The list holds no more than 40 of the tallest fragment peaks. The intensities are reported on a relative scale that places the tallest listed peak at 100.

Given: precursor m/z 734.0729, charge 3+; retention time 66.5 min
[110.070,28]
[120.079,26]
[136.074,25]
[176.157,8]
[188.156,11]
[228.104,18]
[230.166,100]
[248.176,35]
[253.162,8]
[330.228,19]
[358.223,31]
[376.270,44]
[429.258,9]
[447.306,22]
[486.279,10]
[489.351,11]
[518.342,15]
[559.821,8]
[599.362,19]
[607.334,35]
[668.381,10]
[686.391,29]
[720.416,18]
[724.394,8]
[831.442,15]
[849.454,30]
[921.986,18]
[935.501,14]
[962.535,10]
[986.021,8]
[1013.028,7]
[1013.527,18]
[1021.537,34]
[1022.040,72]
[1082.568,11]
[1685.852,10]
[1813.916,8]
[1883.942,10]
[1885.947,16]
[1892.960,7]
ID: (tmt)-QAGLSYIRFSQIC(cam)AK(tmt)
Confidence: 0.99
Competing matches: none close
Monoisotopic mass: 2199.2240 Da; Precursor error: -12.3 ppm; Matched intensity: 60%; Backbone bonds with an ion: 13 of 14; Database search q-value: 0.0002; From protein: ATP synthase F(1) complex subunit epsilon, mitochondrial (Atp5f1e, P56382); Location: 7-21; Taxon: Mus musculus; Precursor neutral mass: 2199.197 Da; Residues the ladder does not order: S10-Q11
Identified fragments:
[110.070,28] = ?
[120.079,26] = imm F
[136.074,25] = imm Y
[176.157,8] = ?
[188.156,11] = ?
[228.104,18] = ?
[230.166,100] = tag ion
[248.176,35] = ?
[253.162,8] = ?
[330.228,19] = a1
[358.223,31] = b1
[376.270,44] = y1
[429.258,9] = b2
[447.306,22] = y2
[486.279,10] = b3
[489.351,11] = ?
[518.342,15] = ?
[559.821,8] = b8++
[599.362,19] = b4
[607.334,35] = y3
[668.381,10] = b5-H2O
[686.391,29] = b5
[720.416,18] = y4
[724.394,8] = ?
[831.442,15] = b6-H2O
[849.454,30] = b6
[921.986,18] = y14++
[935.501,14] = y6
[962.535,10] = b7
[986.021,8] = ?
[1013.028,7] = ?
[1013.527,18] = ?
[1021.537,34] = ?
[1022.040,72] = ?
[1082.568,11] = y7
[1685.852,10] = ?
[1813.916,8] = ?
[1883.942,10] = ?
[1885.947,16] = ?
[1892.960,7] = ?

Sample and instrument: The material is from Mus musculus. Proteins were digested with trypsin. For these measurements the instrument was Orbitrap Exploris 240 and fragmentation was done by HCD.